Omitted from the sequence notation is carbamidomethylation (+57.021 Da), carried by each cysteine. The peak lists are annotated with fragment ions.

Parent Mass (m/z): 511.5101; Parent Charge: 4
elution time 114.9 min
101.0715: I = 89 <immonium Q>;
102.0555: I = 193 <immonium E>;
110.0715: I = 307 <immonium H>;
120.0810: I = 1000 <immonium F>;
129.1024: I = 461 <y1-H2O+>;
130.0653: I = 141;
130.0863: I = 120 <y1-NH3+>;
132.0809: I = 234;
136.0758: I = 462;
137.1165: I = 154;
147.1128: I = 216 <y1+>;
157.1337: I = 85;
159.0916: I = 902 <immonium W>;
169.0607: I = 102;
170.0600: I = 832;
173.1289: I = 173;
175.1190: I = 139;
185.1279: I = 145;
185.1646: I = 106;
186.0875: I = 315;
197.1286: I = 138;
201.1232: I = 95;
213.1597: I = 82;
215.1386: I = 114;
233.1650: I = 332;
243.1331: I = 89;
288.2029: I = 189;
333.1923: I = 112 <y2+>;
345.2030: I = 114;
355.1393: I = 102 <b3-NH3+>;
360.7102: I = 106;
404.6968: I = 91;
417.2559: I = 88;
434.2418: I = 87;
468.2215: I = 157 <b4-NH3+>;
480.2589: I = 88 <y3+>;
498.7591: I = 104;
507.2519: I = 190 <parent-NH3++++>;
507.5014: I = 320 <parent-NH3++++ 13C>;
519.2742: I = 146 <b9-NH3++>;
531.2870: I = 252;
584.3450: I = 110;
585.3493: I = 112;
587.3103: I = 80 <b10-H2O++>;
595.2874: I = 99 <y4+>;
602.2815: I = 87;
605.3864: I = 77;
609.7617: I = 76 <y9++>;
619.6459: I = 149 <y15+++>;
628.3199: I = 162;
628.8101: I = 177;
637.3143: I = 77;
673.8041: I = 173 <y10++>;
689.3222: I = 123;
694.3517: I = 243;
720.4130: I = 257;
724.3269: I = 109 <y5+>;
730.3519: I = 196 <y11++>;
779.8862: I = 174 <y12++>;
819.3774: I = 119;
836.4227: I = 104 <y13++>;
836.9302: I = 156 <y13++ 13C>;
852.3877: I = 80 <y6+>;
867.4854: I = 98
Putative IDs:
1. WGQIVLKNDHQEDFWK - almost certain
Modified residues: none
Bonds covered: 12 of 15
From protein: Aminopeptidase B (RNPEP, Q9H4A4)
Location: 575-590
Taxon: Homo sapiens
Order taken from the database: G2-Q3, N8-H10

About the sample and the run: Species sampled: Homo sapiens. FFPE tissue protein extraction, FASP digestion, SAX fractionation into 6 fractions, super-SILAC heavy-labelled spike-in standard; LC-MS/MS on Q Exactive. Experimental condition: material: prostate tissue, FFPE radical prostatectomy; extract: whole cell protein extract, FASP digest; method: super-SILAC spike-in, SAX fractionation, Q Exactive. Proteins were subjected to digestion with trypsin. MS2 fragmentation method: HCD.